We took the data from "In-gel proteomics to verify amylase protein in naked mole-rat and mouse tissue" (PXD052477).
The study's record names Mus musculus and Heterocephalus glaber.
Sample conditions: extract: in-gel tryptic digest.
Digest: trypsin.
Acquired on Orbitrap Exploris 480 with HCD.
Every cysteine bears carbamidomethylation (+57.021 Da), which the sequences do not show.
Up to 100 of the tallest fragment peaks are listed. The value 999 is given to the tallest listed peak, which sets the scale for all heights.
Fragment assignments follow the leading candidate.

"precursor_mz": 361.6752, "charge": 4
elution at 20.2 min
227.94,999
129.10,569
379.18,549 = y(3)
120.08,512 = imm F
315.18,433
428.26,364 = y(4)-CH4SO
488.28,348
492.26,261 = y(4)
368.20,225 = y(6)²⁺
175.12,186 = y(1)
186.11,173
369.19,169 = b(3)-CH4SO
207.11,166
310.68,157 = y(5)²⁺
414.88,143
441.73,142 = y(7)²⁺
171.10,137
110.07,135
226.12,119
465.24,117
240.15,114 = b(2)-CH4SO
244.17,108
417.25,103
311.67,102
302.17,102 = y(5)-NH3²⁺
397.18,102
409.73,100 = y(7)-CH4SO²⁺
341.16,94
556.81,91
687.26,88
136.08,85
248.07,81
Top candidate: M[+15.9949]REEFDKIGM[+15.9949]R
Confidence: secure
Mods: oxidation on M1 and oxidation on M10
Precursor error: +4.9 ppm
Bond coverage: 6 of 10
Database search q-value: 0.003